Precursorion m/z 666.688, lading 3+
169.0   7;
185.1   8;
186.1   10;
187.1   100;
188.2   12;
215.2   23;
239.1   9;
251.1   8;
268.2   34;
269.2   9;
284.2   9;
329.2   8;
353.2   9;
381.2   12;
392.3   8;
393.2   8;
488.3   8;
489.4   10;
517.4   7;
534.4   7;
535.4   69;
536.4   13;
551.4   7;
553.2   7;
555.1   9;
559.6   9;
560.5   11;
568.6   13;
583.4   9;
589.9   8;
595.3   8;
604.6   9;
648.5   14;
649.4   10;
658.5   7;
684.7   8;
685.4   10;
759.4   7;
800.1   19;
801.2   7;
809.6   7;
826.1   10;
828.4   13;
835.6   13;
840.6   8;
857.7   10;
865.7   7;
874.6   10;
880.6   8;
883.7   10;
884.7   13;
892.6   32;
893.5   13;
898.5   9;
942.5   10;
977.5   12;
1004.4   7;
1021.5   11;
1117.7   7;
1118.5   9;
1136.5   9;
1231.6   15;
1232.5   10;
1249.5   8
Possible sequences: {"TLNATEHNSGTSHLPGLLK(+8)": "high"}
Modified residues: a heavy SILAC label on K19 | Chemical formula: C79[13C]6H140N24[15N]2O29 | Matched intensity: 50% | Bond coverage: 10 of 18 | Protein: Tastin (TROAP, Q12815) | Residues: 478-496 | Taxon: Homo sapiens | Neutral mass: 1997.042 Da
Annotated peaks: 187.1 -> a2, 535.4 -> y5, 268.2 -> y2, 892.6 -> y17^2, 215.2 -> b2, 800.1 -> y15^2, 1231.6 -> y12, 648.5 -> y6, 536.4 -> y5+i, 835.6 -> y16^2, 381.2 -> y3, 1232.5 -> y12+i, 559.6 -> y11^2, 684.7 -> y13^2, 329.2 -> b3, 595.3 -> y17^3, 809.6 -> b16^2, 1117.7 -> y11, 517.4 -> y5-H2O

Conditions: In terms of species, the sample is from Homo sapiens. Which instrument? Orbitrap Fusion. Fragment masses are of low resolution, good to about 0.5 m/z.